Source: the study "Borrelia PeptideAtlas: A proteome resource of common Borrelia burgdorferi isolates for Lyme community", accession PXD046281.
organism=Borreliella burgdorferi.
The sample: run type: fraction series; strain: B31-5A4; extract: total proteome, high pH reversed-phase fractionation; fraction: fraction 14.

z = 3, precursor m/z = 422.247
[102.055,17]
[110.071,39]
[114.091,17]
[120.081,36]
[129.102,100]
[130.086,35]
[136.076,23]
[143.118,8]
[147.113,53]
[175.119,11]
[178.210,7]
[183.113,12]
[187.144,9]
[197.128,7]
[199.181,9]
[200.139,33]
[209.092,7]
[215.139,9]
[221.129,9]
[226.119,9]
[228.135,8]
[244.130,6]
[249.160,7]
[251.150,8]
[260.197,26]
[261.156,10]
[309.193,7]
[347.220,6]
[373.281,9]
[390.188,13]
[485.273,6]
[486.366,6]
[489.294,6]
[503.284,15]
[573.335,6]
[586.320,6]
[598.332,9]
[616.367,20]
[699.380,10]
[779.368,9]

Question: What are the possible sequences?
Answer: (ac)-NLKSLT(ph)IILK (high, 90%) / (ac)-NLKS(ph)LTIILK (very low, 10%)
The site of the modification is ambiguous.

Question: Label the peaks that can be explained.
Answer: y1 = 147.113, y2 = 260.197, y3 = 373.281, y3(2+) = 187.144, y4 = 486.366, b4 = 485.273, b6 = 779.368, b6(2+) = 390.188, y1-18 = 129.102, y1-17 = 130.086, y8-18(2+) = 489.294

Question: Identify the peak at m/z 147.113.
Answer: m/z: 147.113 | Ion: y1 | Description: the last residue (K), charge 1+

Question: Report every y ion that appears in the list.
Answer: y1, y2, y3 and y4.